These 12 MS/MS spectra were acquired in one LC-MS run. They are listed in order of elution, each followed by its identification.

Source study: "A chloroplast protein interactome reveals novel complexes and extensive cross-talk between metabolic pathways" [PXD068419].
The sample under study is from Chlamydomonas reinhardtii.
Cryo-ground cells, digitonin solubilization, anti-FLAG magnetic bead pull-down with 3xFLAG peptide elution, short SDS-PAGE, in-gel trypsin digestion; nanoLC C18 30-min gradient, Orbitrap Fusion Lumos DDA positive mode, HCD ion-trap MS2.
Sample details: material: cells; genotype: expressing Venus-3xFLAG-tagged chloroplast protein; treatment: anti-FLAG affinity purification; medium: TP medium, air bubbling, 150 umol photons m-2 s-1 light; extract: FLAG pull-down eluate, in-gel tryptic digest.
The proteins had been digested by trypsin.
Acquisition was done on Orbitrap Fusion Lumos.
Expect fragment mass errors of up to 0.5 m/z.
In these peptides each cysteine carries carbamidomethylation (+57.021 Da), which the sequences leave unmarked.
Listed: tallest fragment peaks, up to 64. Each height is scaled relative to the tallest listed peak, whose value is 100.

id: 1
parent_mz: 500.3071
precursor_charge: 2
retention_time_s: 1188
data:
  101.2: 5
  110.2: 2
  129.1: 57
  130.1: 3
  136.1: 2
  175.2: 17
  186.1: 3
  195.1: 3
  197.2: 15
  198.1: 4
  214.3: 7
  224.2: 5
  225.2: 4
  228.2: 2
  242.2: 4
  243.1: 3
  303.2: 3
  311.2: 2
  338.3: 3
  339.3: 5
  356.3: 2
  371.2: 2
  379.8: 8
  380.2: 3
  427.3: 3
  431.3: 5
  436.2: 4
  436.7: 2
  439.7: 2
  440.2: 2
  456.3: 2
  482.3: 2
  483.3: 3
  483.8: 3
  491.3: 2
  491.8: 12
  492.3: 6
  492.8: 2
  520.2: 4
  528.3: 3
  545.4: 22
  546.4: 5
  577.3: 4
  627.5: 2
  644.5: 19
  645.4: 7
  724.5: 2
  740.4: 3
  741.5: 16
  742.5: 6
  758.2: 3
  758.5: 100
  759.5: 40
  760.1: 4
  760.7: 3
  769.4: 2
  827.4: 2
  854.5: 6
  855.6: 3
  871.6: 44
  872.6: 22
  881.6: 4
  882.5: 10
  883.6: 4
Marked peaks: 175.2 = y1 +R, 303.2 = y2 +K, 431.3 = y3 +Q, 545.4 = y4 +N, 644.5 = y5 +V, 758.5 = y6 +N, 871.6 = y7 +I, 242.2 = b2 +KI, 356.3 = b3 +N, 528.3 = y4-NH3, 627.5 = y5-NH3, 741.5 = y6-NH3, 854.5 = y7-NH3, 224.2 = b2-H2O, 338.3 = b3-H2O, 339.3 = b3-NH3, 101.2 = a1, 214.3 = a2, 546.4 = y4 M+1, 645.4 = y5 M+1, 742.5 = y6-NH3 M+1, 759.5 = y6 M+1, 855.6 = y7-NH3 M+1, 872.6 = y7 M+1
Assignment: KINVNQKR - 0.99
Modified residues: none; Precursor mass error: +1.1 ppm; Explained intensity: 63%; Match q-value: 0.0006

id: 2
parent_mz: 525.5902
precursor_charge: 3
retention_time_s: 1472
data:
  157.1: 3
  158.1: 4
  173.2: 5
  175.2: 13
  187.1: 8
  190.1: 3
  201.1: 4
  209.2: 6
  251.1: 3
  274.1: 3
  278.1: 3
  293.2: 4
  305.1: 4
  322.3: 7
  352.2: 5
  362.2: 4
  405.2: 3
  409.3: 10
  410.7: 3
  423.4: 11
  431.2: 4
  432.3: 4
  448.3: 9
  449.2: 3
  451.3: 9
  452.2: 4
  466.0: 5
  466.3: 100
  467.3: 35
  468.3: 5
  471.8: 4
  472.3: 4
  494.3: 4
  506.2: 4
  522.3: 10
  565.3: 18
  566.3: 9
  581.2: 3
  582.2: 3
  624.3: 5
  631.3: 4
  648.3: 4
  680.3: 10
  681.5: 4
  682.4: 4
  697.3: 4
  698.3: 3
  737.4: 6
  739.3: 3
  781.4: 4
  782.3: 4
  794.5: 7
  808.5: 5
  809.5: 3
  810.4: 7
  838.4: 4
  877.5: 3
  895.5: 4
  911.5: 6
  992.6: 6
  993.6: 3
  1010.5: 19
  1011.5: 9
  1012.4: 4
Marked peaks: 175.2 = y1 +R, 322.3 = y2 +F, 409.3 = y3 +S, 466.3 = y4 +G, 565.3 = y5 +V, 680.3 = y6 +D, 737.4 = y7 +G, 794.5 = y8 +G, 201.1 = b2 +VT, 451.3 = b4 +LH, 522.3 = b5 +A, 781.4 = b8 +GSD, 838.4 = b9 +G, 895.5 = b10 +G, 1010.5 = b11 +D, 173.2 = a2, 423.4 = a4, 448.3 = b10^2+ or y4-H2O, 467.3 = y4 M+1, 566.3 = y5 M+1, 681.5 = y6 M+1, 1011.5 = b11 M+1
Assignment: VTLHAGSDGGDVGSFR - 0.99
Modified residues: none; Precursor mass error: +0.2 ppm; Explained intensity: 64%; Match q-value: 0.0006

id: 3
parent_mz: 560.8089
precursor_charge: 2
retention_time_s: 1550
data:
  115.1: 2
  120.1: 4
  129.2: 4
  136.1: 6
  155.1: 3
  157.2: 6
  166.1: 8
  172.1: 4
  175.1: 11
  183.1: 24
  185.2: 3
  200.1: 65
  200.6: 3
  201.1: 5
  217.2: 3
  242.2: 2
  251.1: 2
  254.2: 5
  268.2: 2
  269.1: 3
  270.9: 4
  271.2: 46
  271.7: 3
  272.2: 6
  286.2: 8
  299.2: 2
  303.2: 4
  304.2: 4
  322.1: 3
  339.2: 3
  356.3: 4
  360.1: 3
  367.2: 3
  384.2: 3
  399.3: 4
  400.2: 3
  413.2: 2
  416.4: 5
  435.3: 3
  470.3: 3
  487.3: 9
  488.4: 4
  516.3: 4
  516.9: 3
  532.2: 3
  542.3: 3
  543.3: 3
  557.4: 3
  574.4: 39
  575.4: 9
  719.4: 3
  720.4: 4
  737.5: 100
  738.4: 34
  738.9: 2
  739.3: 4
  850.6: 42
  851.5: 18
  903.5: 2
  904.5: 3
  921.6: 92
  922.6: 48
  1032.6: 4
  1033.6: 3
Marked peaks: 175.1 = y1 +R, 303.2 = y2 +Q, 416.4 = y3 +L, 487.3 = y4 +A, 574.4 = y5 +S, 737.5 = y6 +Y, 850.6 = y7 +I, 921.6 = y8 +A, 200.1 = b2 +AQ, 271.2 = b3 +A, 384.2 = b4 +I, 157.2 = y1-H2O, 286.2 = y2-NH3, 399.3 = y3-NH3, 470.3 = y4-NH3, 557.4 = y5-NH3, 719.4 = y6-H2O, 720.4 = y6-NH3, 903.5 = y8-H2O, 904.5 = y8-NH3, 1032.6 = y9-NH3, 183.1 = b2-NH3, 254.2 = b3-NH3, 367.2 = b4-NH3, 172.1 = a2, 356.3 = a4, 136.1 = Imm-Y, 488.4 = y4 M+1, 575.4 = y5 M+1, 738.4 = y6 M+1, 851.5 = y7 M+1, 922.6 = y8 M+1, 1033.6 = y9-NH3 M+1
Assignment: AQAIYSALQR - 0.99
Modified residues: none; Precursor mass error: -0.4 ppm; Explained intensity: 86%; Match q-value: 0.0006

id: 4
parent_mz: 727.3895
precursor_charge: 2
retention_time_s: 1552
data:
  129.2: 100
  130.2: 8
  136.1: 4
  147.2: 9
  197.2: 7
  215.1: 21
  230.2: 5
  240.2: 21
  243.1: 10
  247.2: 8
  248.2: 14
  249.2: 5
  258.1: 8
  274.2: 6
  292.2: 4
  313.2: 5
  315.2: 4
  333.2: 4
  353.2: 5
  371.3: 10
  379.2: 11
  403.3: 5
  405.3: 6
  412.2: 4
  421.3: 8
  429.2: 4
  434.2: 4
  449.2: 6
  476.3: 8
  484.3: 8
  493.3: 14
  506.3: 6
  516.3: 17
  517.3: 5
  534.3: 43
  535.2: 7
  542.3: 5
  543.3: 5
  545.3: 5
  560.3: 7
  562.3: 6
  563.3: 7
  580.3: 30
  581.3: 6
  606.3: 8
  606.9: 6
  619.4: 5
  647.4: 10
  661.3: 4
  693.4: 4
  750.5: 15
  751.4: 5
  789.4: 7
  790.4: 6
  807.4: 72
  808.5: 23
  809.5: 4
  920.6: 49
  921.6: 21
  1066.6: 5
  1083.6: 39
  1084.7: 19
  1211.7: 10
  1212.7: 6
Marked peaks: 147.2 = y1 +K, 248.2 = y2 +T, 379.2 = y3 +M, 493.3 = y4 +N, 580.3 = y5 +S, 693.4 = y6 +I, 750.5 = y7 +G, 807.4 = y8 +G, 920.6 = y9 +L, 1083.6 = y10 +Y, 542.3 = y10^2+, 1211.7 = y11 +K, 243.1 = b2 +LE, 371.3 = b3 +K, 534.3 = b4 +Y, 647.4 = b5 +L, 129.2 = y1-H2O, 230.2 = y2-H2O, 476.3 = y4-NH3, 562.3 = y5-H2O, 563.3 = y5-NH3, 789.4 = y8-H2O, 1066.6 = y10-NH3, 353.2 = b3-H2O, 516.3 = b4-H2O, 215.1 = a2, 506.3 = a4, 619.4 = a5, 136.1 = Imm-Y, 535.2 = b4 M+1, 581.3 = y5 M+1, 751.4 = y7 M+1, 808.5 = y8 M+1, 921.6 = y9 M+1, 1084.7 = y10 M+1, 1212.7 = y11 M+1
Assignment: LEKYLGGISNMTK - 0.99
Modified residues: none; Precursor mass error: -0.1 ppm; Explained intensity: 78%; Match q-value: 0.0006

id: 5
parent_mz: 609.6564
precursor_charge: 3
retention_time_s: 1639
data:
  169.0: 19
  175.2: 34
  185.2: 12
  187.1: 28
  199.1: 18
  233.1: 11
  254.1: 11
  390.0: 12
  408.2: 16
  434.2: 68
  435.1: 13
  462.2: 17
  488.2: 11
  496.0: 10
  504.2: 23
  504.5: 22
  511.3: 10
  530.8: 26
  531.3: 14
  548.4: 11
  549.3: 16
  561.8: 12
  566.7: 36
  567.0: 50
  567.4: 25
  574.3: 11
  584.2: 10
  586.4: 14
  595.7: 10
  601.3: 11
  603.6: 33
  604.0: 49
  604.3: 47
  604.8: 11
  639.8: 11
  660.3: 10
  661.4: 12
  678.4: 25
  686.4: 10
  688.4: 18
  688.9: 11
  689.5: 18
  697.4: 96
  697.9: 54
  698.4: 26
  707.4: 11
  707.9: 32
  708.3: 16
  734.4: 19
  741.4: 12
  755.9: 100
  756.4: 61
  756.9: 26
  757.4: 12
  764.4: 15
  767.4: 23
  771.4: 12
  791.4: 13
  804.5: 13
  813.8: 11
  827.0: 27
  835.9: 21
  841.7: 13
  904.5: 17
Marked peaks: 175.2 = y1 +R, 434.2 = y3 +MQ, 549.3 = y4 +D, 678.4 = y5 +E, 791.4 = y6 +L, 904.5 = y7 +L, 530.8 = y8^2+ +R, 764.4 = y12^2+, 187.1 = b2 +EG, 767.4 = b7, 462.2 = b8^2+ +R, 697.4 = b12^2+, 827.0 = b14^2+ +MQ, 660.3 = y5-H2O, 566.7 = y14^3+ or b10-H2O^2+, 604.0 = precursor-H2O^3+, 435.1 = y3 M+1
Assignment: EGLPVRDRLLEDMQR - 0.99
Modified residues: none; Precursor mass error: +0.3 ppm; Explained intensity: 35%; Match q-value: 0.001

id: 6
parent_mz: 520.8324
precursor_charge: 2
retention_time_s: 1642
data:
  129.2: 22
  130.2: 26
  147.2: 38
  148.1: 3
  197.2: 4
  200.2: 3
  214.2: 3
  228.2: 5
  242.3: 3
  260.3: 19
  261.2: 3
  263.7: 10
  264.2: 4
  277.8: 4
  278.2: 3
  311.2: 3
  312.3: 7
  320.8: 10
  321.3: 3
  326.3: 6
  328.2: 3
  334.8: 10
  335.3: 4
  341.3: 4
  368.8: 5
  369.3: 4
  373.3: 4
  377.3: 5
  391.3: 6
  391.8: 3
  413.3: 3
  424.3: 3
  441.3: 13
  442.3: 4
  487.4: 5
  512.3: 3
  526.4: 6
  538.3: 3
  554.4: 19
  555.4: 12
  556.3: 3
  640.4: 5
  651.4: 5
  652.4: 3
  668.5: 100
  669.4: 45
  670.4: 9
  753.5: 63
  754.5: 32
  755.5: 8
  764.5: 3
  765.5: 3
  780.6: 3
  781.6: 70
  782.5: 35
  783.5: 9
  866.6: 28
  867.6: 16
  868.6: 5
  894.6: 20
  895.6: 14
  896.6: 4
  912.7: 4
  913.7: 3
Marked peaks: 147.2 = y1 +K, 260.3 = y2 +L, 373.3 = y3 +L, 487.4 = y4 +N, 214.2 = b2 +GR, 328.2 = b3 +N, 441.3 = b4 +L, 554.4 = b5 +I, 668.5 = b6 +N, 334.8 = b6^2+, 781.6 = b7 +L, 894.6 = b8 +L, 129.2 = y1-H2O, 130.2 = y1-NH3, 242.3 = y2-H2O, 197.2 = b2-NH3, 311.2 = b3-NH3, 424.3 = b4-NH3, 651.4 = b6-NH3, 764.5 = b7-NH3, 413.3 = a4, 526.4 = a5, 640.4 = a6, 866.6 = a8, 442.3 = b4 M+1, 652.4 = b6-NH3 M+1, 669.4 = b6 M+1, 782.5 = b7 M+1, 895.6 = b8 M+1
Assignment: GRNLINLLK - 0.99
Modified residues: none; Precursor mass error: +0.0 ppm; Explained intensity: 66%; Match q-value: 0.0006

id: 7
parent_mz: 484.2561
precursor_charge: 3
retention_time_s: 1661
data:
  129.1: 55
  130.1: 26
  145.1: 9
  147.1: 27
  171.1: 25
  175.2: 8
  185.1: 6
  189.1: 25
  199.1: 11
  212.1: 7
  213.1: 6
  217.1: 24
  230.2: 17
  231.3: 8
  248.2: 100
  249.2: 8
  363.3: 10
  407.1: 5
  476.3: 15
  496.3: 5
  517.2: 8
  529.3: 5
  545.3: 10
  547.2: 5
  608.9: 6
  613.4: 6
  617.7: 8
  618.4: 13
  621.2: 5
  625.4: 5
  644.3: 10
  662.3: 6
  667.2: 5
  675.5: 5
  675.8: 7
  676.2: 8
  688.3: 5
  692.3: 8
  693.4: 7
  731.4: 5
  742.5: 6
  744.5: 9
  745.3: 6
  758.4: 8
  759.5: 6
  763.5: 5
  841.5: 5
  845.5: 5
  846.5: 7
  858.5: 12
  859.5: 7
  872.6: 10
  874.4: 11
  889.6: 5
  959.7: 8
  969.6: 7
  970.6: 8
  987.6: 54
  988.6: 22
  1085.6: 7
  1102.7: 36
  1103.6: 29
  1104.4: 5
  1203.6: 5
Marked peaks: 147.1 = y1 +K, 248.2 = y2 +T, 363.3 = y3 +D, 476.3 = y4 +L, 688.3 = y6 +LV, 496.3 = y8^2+ +FR, 675.5 = y11^2+ +DEN, 217.1 = b2 +TD, 763.5 = b6, 545.3 = b9^2+ +LVL, 1203.6 = b10 +D, 129.1 = y1-H2O, 230.2 = y2-H2O, 608.9 = y10-H2O^2+, 199.1 = b2-H2O, 858.5 = b7-H2O, 189.1 = a2, 644.3 = b11-H2O^2+ or b11-NH3^2+, 859.5 = b7-H2O M+1
Assignment: TDENFRLVLDTK - 0.99
Modified residues: none; Precursor mass error: +0.1 ppm; Explained intensity: 43%; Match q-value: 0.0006

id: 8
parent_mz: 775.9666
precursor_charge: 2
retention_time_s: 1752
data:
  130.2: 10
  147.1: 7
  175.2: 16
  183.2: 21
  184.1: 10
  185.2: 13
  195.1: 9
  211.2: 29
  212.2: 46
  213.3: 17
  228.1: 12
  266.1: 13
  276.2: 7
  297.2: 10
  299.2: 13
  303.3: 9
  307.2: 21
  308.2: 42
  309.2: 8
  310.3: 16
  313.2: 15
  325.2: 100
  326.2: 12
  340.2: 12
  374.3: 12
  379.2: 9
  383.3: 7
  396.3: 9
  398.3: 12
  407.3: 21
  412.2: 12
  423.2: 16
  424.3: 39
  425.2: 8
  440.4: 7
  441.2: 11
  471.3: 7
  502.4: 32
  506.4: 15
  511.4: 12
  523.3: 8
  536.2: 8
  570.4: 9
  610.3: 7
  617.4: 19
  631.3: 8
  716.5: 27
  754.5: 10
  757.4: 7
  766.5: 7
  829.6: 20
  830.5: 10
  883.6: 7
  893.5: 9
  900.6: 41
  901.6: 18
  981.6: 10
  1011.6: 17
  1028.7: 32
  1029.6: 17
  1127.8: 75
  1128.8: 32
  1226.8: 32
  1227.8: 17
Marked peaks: 147.1 = y1 +K, 303.3 = y3 +GV, 374.3 = y4 +A, 502.4 = y5 +K, 617.4 = y6 +D, 716.5 = y7 +V, 829.6 = y8 +I, 900.6 = y9 +A, 1028.7 = y10 +Q, 1127.8 = y11 +V, 1226.8 = y12 +V, 212.2 = b2 +NP, 325.2 = b3 +L, 424.3 = b4 +V, 523.3 = b5 +V, 130.2 = y1-NH3, 228.1 = y2-H2O, 883.6 = y9-NH3, 1011.6 = y10-NH3, 195.1 = b2-NH3, 307.2 = b3-H2O, 308.2 = b3-NH3, 407.3 = b4-NH3, 506.4 = b5-NH3, 297.2 = a3, 396.3 = a4, 425.2 = b4 M+1, 830.5 = y8 M+1, 901.6 = y9 M+1, 1029.6 = y10 M+1, 1128.8 = y11 M+1, 1227.8 = y12 M+1
Assignment: NPLVVQAIVDKAGVK - 0.99
Modified residues: none; Precursor mass error: -0.3 ppm; Explained intensity: 68%; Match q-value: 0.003

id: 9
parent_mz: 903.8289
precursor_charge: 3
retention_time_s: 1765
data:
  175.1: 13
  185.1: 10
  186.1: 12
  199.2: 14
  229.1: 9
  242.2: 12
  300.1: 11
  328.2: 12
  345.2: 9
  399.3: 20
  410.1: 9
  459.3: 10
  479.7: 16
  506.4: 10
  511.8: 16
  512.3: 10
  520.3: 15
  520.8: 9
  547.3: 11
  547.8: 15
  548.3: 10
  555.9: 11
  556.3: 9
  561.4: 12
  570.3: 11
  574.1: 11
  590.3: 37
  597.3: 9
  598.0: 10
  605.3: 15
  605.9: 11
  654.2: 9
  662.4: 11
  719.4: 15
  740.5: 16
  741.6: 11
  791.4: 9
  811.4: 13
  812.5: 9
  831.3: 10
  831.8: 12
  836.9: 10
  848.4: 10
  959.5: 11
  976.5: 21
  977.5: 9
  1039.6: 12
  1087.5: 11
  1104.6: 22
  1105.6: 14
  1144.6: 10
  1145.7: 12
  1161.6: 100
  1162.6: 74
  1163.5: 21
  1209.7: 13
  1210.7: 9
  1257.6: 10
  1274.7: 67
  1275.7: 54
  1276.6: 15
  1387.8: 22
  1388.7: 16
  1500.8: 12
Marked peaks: 175.1 = y1 +R, 345.2 = y3 +AV, 459.3 = y4 +N, 590.3 = y5 +M, 719.4 = y6 +E, 848.4 = y7 +E, 976.5 = y8 +Q, 1104.6 = y9 +Q, 1161.6 = y10 +G, 1274.7 = y11 +I, 1387.8 = y12 +I, 1500.8 = y13 +I, 242.2 = b2 +IK, 186.1 = b3^2+ +E, 740.5 = b6 +KQI, 811.4 = b7 +A, 1039.6 = b9 +NN, 520.3 = b9^2+, 1209.7 = b11 +VA, 605.3 = b11^2+, 328.2 = y3-NH3, 831.3 = y7-NH3, 959.5 = y8-NH3, 1087.5 = y9-NH3, 1144.6 = y10-NH3, 1257.6 = y11-NH3, 977.5 = y8 M+1, 1105.6 = y9 M+1, 1162.6 = y10 M+1, 1210.7 = b11 M+1, 1275.7 = y11 M+1, 1388.7 = y12 M+1
Assignment: IKEKQIANNVAIIIGQQEEMNAVR - 0.99
Modified residues: none; Precursor mass error: +0.2 ppm; Explained intensity: 65%; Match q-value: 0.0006

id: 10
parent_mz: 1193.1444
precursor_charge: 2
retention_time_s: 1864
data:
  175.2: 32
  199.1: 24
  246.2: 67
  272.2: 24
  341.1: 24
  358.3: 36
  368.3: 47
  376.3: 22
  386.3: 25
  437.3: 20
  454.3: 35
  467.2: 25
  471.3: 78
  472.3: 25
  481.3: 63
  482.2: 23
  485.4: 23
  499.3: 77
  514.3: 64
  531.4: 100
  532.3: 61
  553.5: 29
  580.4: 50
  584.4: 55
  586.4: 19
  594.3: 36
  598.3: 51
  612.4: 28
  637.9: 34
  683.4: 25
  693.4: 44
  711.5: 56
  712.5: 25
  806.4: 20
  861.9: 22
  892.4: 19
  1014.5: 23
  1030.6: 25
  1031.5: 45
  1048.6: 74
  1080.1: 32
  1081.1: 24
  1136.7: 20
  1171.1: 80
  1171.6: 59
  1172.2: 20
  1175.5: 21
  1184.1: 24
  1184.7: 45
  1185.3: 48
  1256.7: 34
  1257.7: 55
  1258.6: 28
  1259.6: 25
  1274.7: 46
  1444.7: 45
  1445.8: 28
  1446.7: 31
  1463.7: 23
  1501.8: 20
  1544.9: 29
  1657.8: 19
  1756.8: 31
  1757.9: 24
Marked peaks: 175.2 = y1 +R, 246.2 = y2 +A, 531.4 = y4 +RE, 1048.6 = y9, 1274.7 = y11 +PE, 637.9 = y11^2+, 1080.1 = y21^2+, 1136.7 = y22^2+ +L, 341.1 = b4, 499.3 = b6 +TG, 612.4 = b7 +I, 711.5 = b8 +V, 514.3 = y4-NH3, 1030.6 = y9-H2O, 1031.5 = y9-NH3, 1544.9 = y14-NH3, 481.3 = b6-H2O, 693.4 = b8-H2O, 806.4 = b9-H2O, 199.1 = a2, 471.3 = a6, 584.4 = a7, 683.4 = a8, 1184.1 = precursor-H2O^2+, 482.2 = b6-H2O M+1, 712.5 = b8 M+1
Assignment: ILGGTGIVIVSTPEGLMTDREAR - 0.99
Modified residues: none; Precursor mass error: +0.4 ppm; Explained intensity: 47%; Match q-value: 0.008

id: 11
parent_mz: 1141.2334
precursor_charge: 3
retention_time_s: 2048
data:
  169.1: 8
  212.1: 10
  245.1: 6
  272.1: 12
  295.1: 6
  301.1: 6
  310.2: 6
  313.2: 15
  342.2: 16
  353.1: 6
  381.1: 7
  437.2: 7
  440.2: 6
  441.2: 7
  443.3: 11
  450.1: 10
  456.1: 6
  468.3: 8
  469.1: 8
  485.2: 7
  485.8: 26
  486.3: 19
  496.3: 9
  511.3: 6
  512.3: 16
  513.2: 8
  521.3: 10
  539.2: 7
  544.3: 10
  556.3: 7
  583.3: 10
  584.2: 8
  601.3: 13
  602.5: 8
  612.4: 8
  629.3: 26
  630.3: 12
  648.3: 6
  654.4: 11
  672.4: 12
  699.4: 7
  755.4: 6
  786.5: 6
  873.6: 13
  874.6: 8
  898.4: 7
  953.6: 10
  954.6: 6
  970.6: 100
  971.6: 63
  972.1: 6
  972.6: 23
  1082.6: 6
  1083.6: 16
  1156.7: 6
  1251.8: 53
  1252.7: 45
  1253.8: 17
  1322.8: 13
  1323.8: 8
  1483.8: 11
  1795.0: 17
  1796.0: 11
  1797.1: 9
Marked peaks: 272.1 = y2 +PR, 629.3 = y5 +PLF, 873.6 = y7 +PF, 437.2 = y7^2+, 970.6 = y8 +P, 485.8 = y8^2+, 1083.6 = y9 +L, 1251.8 = y11 +PA, 1322.8 = y12 +A, 1795.0 = y16, 301.1 = b4, 601.3 = b8, 672.4 = b9 +A, 612.4 = y5-NH3, 953.6 = y8-NH3, 212.1 = b3-H2O, 441.2 = b6-H2O, 512.3 = b7-H2O, 583.3 = b8-H2O, 654.4 = b9-H2O, 630.3 = y5 M+1, 874.6 = y7 M+1, 954.6 = y8-NH3 M+1, 971.6 = y8 M+1, 1252.7 = y11 M+1, 1796.0 = y16 M+1
Assignment: ASAATGAAAATASSPPDASAPSQCAPALPPFPLFPR - 0.90
Modified residues: only the fixed ones; Precursor mass error: +0.3 ppm; Explained intensity: 61%; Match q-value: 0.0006

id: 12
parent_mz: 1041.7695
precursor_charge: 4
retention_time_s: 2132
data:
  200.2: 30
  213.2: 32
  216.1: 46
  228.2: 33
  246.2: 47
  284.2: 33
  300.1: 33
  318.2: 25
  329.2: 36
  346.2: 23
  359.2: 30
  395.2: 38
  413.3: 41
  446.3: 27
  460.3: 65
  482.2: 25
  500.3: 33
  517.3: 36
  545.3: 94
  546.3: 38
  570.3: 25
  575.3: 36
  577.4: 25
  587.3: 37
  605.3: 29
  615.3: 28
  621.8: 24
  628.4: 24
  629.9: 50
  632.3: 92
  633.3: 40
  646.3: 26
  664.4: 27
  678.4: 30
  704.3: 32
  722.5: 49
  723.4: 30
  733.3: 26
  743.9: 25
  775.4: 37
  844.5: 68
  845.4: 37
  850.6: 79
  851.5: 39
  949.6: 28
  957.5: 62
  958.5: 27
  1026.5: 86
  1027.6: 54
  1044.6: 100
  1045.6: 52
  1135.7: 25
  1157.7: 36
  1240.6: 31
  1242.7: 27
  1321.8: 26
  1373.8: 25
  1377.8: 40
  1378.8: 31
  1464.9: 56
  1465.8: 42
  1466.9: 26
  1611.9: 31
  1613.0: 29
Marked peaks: 246.2 = y2 +VK, 359.2 = y3 +I, 460.3 = y4 +T, 575.3 = y5 +D, 722.5 = y6 +F, 850.6 = y7 +K, 949.6 = y8 +V, 1377.8 = y13, 1464.9 = y14 +S, 1611.9 = y15 +F, 200.2 = b2 +KA, 446.3 = b4 +DM, 545.3 = b5 +V, 632.3 = b6 +S, 844.5 = b8 +PD, 957.5 = b9 +L, 1044.6 = b10 +S, 1157.7 = b11 +L, 629.9 = b12^2+ +T, 228.2 = y2-H2O, 615.3 = b6-NH3, 570.3 = b11-H2O^2+, 733.3 = y20-H2O^3+ or y14^2+, 1240.6 = y34^3+ or b12-H2O, 546.3 = b5 M+1, 633.3 = b6 M+1, 723.4 = y6 M+1, 845.4 = b8 M+1, 851.5 = y7 M+1, 958.5 = b9 M+1, 1045.6 = b10 M+1, 1378.8 = y13 M+1, 1465.8 = y14 M+1, 1613.0 = y15 M+1
Assignment: KADMVSPDLSLTNLESTFTNLM[+15.9949]QFSGGENAVKFDTIVK - 0.99
Modified residues: oxidation on M22; Precursor mass error: +1.1 ppm; Explained intensity: 61%; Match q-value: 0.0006